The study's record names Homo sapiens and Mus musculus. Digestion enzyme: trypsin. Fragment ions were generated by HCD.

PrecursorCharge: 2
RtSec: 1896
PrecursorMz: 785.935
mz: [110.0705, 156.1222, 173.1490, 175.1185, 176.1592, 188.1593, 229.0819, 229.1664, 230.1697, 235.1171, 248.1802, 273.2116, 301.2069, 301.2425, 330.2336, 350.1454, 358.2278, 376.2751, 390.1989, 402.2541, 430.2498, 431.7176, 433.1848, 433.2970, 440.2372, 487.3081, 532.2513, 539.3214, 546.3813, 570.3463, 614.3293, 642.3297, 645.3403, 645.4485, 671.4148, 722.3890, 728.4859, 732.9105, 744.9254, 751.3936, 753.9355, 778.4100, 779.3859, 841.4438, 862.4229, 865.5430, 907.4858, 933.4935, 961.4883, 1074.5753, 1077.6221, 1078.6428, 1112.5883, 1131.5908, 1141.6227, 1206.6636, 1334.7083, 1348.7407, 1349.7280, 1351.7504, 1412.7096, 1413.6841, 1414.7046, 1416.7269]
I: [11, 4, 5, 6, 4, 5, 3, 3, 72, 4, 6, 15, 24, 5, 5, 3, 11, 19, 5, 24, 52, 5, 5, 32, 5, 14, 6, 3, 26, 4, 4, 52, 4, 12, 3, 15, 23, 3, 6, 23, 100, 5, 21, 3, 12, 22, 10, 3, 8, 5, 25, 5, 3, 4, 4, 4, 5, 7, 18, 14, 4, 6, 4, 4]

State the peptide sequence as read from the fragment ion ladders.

From precursor m/z 785.935 and charge 2+, the neutral mass comes to 1569.855 Da.

y series | from C-terminus | start H2O + H+ (19.018):
y1 376.2751: +357.2573 = K(+229.16)
y2 433.2970: +57.0219 = G
y3 546.3813: +113.0843 = L/I
y4 645.4485: +99.0672 = V
y? 1141.6227: +496.1742 = an unresolved gap
Interval from the last y ion to the full peptide (MH+): 429.24 = possibly A + E, after taking off the terminal +229.16 (order not shown)

b ladder, starting at 1.007 for a proton, read from the N-terminus:
b1 301.2069: +300.1996 = A with the terminal +229.16
b2 430.2498: +129.0429 = E
b4 642.3297: +212.0799 = possibly D + P (order not shown)
b5 779.3859: +137.0562 = H

From b 779.3859, y 645.4485 and the neutral mass: 147.04 = M(+15.99)

These singly charged ions give only part of the sequence: [TMT6plex]-AE[gap 212.0799]HM[Oxidation]VLGK[TMT6plex]. Mass does not tell L from I, so L stands for either.

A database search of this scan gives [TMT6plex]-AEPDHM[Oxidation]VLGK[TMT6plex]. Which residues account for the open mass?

212.0799: PD, 212.080 by calculation
Calculated mass 1569.859 Da; observed 1569.855 Da.

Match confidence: 0.99
Identified fragments:
110.0705	H immonium
230.1697	cleaved tag
273.2116	a1
301.2069	b1
350.1454	int PDH
376.2751	y1
390.1989	b5^2
402.2541	a2
430.2498	b2
433.2970	y2
546.3813	y3
642.3297	b4
645.4485	y4
728.4859	y5-CH4SO
751.3936	a5
753.9355	p-CH4SO^2
779.3859	b5
862.4229	b6-CH4SO
865.5430	y6-CH4SO
961.4883	b7-CH4SO
1074.5753	b8-CH4SO
1077.6221	y8-CH4SO
1141.6227	y8
1206.6636	y9-CH4SO